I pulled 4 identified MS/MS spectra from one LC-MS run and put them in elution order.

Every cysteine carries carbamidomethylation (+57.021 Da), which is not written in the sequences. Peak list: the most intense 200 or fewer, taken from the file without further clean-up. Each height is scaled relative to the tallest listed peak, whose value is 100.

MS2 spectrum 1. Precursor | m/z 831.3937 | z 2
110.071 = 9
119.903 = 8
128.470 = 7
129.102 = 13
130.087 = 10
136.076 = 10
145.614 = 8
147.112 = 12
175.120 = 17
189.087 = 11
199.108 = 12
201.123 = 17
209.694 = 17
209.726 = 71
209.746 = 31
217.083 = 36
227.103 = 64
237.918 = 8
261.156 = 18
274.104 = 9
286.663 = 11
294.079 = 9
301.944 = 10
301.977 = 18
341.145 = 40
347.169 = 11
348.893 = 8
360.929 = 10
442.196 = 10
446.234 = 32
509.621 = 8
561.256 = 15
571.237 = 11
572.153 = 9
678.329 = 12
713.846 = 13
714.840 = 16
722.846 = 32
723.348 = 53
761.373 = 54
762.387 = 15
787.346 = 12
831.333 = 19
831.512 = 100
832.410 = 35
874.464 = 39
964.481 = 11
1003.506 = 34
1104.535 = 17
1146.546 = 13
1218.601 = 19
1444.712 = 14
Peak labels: [(175.120, "y1"), (189.087, "a2"), (217.083, "b2"), (341.145, "int PEN"), (347.169, "y3"), (442.196, "int PENT"), (446.234, "y4"), (561.256, "y5"), (571.237, "int PENTE"), (713.846, "y13-18(2+)"), (722.846, "y13(2+)"), (723.348, "y13(2+) M+1"), (761.373, "y7"), (874.464, "y8"), (1003.506, "y9"), (1104.535, "y10"), (1218.601, "y11"), (1444.712, "y13")]
Match: SEPENTEITVDVGDR picked at isotope +1
Probability: 99%

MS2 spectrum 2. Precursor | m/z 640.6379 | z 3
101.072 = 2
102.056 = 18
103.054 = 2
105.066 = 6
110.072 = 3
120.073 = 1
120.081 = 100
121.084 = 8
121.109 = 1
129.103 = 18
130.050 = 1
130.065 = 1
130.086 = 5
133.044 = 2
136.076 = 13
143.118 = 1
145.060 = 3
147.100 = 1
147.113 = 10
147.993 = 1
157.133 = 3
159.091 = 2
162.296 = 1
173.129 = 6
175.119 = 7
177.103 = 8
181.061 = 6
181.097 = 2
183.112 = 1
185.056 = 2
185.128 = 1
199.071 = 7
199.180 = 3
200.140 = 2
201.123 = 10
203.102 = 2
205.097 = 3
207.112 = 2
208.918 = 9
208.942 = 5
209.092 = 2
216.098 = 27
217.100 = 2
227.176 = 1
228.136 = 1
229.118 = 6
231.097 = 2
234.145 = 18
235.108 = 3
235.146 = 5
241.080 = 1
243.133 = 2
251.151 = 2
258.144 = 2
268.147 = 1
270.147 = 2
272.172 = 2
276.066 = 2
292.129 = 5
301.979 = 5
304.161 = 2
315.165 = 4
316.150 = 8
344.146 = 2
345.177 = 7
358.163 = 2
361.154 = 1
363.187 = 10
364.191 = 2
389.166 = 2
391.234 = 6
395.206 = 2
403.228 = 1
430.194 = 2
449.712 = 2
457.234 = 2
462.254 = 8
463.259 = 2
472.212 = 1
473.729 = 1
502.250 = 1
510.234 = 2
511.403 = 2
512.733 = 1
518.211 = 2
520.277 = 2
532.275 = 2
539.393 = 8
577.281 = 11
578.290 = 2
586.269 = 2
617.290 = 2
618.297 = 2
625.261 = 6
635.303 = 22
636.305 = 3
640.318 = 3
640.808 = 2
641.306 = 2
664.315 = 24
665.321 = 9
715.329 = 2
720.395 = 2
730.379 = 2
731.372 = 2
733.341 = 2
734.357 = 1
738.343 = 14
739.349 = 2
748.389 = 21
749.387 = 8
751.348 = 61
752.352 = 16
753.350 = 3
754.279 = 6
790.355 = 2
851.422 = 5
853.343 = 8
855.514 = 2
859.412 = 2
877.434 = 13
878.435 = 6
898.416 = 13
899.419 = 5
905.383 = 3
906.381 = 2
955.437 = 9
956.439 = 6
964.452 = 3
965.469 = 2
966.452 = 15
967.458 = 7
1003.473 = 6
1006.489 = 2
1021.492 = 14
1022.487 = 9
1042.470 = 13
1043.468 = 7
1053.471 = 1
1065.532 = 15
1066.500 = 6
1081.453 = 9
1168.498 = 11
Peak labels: [(102.056, "immonium E"), (120.081, "immonium F"), (121.084, "immonium F M+1"), (129.103, "y1-18"), (130.086, "y1-17"), (136.076, "immonium Y"), (145.060, "int SG"), (147.113, "y1"), (177.103, "int GF-28"), (201.123, "int VE-28"), (205.097, "int GF"), (207.112, "int FS-28"), (229.118, "int VE"), (234.145, "y2"), (235.108, "int FS"), (235.146, "y2 M+1"), (243.133, "int LE"), (292.129, "int SGF"), (316.150, "int VES"), (344.146, "int VED"), (345.177, "y3-18"), (358.163, "int EDL"), (363.187, "y3"), (364.191, "y3 M+1"), (389.166, "int SSDV"), (391.234, "b3"), (449.712, "y8(2+)"), (462.254, "y4"), (463.259, "y4 M+1"), (473.729, "b8-18(2+)"), (512.733, "y10-18(2+)"), (520.277, "b4"), (577.281, "y5"), (617.290, "b5-18"), (618.297, "b5-18 M+1"), (635.303, "b5"), (636.305, "b5 M+1"), (664.315, "y6"), (665.321, "y6 M+1"), (720.395, "a6"), (730.379, "b6-18"), (733.341, "y7-18"), (748.389, "b6"), (749.387, "b6 M+1"), (751.348, "y7"), (752.352, "y7 M+1"), (753.350, "y7 M+2"), (859.412, "b7-18"), (877.434, "b7"), (878.435, "b7 M+1"), (898.416, "y8"), (899.419, "y8 M+1"), (955.437, "y9"), (956.439, "y9 M+1"), (964.452, "b8"), (1003.473, "b9-18"), (1021.492, "b9"), (1022.487, "b9 M+1"), (1042.470, "y10"), (1043.468, "y10 M+1")]
Match: KYVEDLESGFSSDVESK picked at isotope +1
Probability: 99%

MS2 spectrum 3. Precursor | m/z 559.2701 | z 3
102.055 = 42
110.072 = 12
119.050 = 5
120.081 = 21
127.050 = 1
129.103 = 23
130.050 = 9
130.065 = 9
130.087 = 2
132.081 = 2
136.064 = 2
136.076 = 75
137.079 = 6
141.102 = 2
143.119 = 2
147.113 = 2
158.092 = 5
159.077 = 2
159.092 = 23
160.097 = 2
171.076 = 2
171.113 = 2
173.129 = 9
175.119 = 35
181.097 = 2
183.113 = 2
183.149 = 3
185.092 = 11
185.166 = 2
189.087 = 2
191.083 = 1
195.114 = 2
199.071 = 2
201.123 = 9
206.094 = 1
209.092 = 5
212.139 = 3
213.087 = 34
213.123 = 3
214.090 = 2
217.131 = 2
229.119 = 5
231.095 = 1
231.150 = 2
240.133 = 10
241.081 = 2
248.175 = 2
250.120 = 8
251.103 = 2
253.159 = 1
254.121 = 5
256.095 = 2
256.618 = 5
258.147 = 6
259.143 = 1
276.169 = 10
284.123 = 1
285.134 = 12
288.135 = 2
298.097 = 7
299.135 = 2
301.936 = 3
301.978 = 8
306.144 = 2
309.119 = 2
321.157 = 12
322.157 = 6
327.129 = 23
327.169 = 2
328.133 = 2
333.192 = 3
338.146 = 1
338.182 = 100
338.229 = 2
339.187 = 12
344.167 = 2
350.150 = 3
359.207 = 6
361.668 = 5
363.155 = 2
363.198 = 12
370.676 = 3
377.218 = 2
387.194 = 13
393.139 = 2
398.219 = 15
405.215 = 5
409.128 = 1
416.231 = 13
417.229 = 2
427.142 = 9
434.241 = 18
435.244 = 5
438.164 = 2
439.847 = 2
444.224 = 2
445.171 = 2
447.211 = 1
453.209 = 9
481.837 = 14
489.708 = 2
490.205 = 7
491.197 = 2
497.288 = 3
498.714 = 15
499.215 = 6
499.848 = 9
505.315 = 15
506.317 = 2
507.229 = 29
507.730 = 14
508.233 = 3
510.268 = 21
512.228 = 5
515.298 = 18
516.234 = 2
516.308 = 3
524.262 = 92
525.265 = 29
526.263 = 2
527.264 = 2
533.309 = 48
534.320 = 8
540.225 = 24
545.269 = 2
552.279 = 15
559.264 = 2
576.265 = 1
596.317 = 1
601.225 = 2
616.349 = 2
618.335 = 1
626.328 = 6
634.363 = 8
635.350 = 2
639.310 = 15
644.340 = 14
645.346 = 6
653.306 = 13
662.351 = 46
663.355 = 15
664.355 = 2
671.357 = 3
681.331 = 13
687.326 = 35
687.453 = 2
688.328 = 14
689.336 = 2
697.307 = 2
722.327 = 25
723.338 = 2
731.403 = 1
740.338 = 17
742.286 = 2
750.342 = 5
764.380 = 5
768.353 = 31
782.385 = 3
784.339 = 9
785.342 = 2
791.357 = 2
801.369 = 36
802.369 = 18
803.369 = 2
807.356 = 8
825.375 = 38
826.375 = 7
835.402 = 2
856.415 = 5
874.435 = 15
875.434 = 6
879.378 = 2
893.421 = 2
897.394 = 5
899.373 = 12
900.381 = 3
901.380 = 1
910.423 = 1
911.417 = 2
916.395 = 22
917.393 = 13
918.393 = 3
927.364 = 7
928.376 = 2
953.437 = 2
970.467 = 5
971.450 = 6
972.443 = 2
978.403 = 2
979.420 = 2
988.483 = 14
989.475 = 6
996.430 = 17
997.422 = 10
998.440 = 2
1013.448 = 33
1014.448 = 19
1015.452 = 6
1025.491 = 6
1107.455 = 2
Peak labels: [(102.055, "immonium E"), (120.081, "immonium F"), (136.076, "immonium Y"), (137.079, "immonium Y M+1"), (158.092, "y1-17"), (159.077, "int GT"), (159.092, "immonium W"), (160.097, "immonium W M+1"), (173.129, "int TV-28"), (175.119, "y1"), (183.113, "int TV-18"), (185.092, "int PD-28"), (201.123, "int TV"), (213.087, "int PD"), (214.090, "int PD M+1"), (229.119, "int VE"), (240.133, "int GTV-18"), (248.175, "a2"), (254.121, "y3-17(2+)"), (258.147, "int GTV"), (259.143, "b2-17"), (276.169, "b2"), (288.135, "int FGT-18"), (306.144, "int FGT"), (321.157, "y2-17"), (322.157, "int YW-28"), (327.129, "int PDN"), (328.133, "int PDN M+1"), (333.192, "b3"), (338.182, "y2"), (339.187, "y2 M+1"), (344.167, "y4(2+)"), (350.150, "int YW"), (393.139, "int DNY"), (405.215, "int FGTV"), (416.231, "b4-18"), (434.241, "b4"), (435.244, "b4 M+1"), (498.714, "y7-17(2+)"), (499.215, "y7-17(2+) M+1"), (505.315, "a5"), (506.317, "a5 M+1"), (507.229, "y7(2+)"), (507.730, "y7(2+) M+1"), (508.233, "y7(2+) M+2"), (515.298, "b5-18"), (516.234, "y12(3+)"), (524.262, "y3"), (525.265, "y3 M+1"), (526.263, "y3 M+2"), (533.309, "b5"), (644.340, "b6-18"), (645.346, "b6-18 M+1"), (662.351, "b6"), (663.355, "b6 M+1"), (664.355, "b6 M+2"), (687.326, "y4"), (688.328, "y4 M+1"), (689.336, "y4 M+2"), (784.339, "y5-17"), (785.342, "y5-17 M+1"), (801.369, "y5"), (802.369, "y5 M+1"), (803.369, "y5 M+2"), (856.415, "b8-18"), (874.435, "b8"), (875.434, "b8 M+1"), (899.373, "y6-17"), (900.381, "y6-17 M+1"), (901.380, "y6-17 M+2"), (916.395, "y6"), (917.393, "y6 M+1"), (918.393, "y6 M+2"), (970.467, "b9-18"), (971.450, "b9-17"), (988.483, "b9"), (996.430, "y7-17"), (1013.448, "y7"), (1014.448, "y7 M+1"), (1015.452, "y7 M+2")]
Match: KFGTVEPDNYWYR picked at isotope +1
Probability: 99%

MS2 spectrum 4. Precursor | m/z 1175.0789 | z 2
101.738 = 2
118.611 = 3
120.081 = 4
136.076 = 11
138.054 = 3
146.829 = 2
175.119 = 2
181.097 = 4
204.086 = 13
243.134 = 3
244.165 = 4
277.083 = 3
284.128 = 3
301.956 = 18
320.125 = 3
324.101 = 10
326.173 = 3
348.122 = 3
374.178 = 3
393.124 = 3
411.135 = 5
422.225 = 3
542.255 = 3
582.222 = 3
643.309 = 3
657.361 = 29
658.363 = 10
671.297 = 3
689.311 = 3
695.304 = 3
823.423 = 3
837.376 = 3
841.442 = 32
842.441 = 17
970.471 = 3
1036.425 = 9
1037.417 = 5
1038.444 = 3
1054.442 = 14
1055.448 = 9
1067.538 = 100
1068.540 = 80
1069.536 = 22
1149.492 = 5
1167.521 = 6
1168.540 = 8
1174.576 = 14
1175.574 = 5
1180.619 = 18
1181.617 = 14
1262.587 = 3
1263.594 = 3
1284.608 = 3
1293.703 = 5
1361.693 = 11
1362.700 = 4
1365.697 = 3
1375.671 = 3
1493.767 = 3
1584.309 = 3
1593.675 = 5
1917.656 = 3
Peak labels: [(120.081, "immonium F"), (243.134, "b2"), (277.083, "int M(ox)E"), (326.173, "b3-18"), (348.122, "int M(ox)EA"), (657.361, "y6"), (658.363, "y6 M+1"), (689.311, "b6-18"), (823.423, "y8-18"), (841.442, "y8"), (842.441, "y8 M+1"), (1036.425, "b9-18"), (1054.442, "b9"), (1055.448, "b9 M+1"), (1067.538, "y10"), (1068.540, "y10 M+1"), (1069.536, "y10 M+2"), (1167.521, "b10"), (1180.619, "y11"), (1181.617, "y11 M+1"), (1262.587, "b11-18"), (1263.594, "b11-18 M+1"), (1293.703, "y12"), (1493.767, "y14")]
Match: ELTESFM(ox)EALIPEPSPGNIEK picked at isotope +2
Probability: 90%

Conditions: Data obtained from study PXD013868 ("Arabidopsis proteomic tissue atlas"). Taxonomy: Arabidopsis thaliana. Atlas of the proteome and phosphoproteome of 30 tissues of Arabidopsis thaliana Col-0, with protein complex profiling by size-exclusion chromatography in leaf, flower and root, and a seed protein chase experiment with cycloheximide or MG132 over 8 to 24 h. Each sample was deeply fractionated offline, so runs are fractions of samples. The sample: strain: Columbia-0; genotype: wild type. Peptides were produced with trypsin as the protease. Instrument: Q Exactive HF, HCD.